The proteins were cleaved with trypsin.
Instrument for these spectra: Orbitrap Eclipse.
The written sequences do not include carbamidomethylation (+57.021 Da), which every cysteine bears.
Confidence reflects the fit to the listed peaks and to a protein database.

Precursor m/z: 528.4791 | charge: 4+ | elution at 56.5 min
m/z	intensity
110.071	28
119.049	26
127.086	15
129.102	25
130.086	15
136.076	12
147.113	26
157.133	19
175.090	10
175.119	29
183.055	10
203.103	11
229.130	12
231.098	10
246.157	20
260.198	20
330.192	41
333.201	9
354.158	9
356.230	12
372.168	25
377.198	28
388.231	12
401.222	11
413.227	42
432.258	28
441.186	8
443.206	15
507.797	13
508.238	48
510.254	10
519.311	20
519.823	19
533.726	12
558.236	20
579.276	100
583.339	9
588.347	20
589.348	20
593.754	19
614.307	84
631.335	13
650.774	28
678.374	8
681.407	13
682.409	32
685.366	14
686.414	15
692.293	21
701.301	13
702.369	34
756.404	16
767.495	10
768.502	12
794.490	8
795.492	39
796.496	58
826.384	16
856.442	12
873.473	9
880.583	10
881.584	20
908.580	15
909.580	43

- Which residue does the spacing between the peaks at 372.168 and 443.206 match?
  The spacing comes out at 71.038. That corresponds to alanine (A), residue mass 71.037.

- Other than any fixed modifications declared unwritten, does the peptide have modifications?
  Negative.

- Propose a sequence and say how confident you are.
  1) AYHAMSSTHEANTMAMMAR (confidence 0.99)

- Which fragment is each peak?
  579.276 (y5); 508.238 (y4); 175.119 (y1); 650.774 (b12^2+); 377.198 (y3); 110.071 (imm. H); 372.168 (b3); 692.293 (b13-H2O^2+); 246.157 (y2); 558.236 (b10^2+); 593.754 (b11^2+); 443.206 (b4); 701.301 (b13^2+); 136.076 (imm. Y); 229.130 (y2-NH3); 354.158 (b3-H2O)